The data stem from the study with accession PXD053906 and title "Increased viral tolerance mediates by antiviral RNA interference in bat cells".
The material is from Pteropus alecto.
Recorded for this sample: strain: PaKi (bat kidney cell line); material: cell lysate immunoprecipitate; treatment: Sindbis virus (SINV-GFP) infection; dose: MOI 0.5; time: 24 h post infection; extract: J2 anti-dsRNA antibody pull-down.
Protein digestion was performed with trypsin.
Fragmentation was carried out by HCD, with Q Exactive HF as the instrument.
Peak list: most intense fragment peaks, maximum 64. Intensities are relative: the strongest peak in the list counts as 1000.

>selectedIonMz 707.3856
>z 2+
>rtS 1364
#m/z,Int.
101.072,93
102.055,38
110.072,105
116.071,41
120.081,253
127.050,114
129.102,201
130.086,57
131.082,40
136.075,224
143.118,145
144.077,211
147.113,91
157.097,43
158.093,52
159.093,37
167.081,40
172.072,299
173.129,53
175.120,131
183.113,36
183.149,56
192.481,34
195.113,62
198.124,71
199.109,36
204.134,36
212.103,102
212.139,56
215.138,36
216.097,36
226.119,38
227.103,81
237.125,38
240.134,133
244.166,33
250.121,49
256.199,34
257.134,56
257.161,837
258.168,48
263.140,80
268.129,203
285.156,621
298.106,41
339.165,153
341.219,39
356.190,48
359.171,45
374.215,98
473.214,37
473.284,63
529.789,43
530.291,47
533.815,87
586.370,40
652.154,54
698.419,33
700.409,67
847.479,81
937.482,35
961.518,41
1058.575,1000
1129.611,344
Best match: [Carbamidomethyl]-NLAPNFNLVGAAR, probability 0.70
Measured neutral mass: 1412.757 Da
Fragment assignments:
imm. F	120.081
int. VG-CO	129.102
a1	144.077
int. VG	157.097
y1-NH3	158.093
b1	172.072
y1	175.120
int. PN	212.103
a2	257.161
b2-NH3	268.129
b2	285.156
b3-NH3	339.165
int. LVGA	341.219
b3	356.190
int. PNF	359.171
y4	374.215
int. PNFN	473.214
y5	473.284
y10²⁺	529.789
y10²⁺ M+1	530.291
y6	586.370
y7	700.409
y8	847.479
y9	961.518
y10	1058.575
y11	1129.611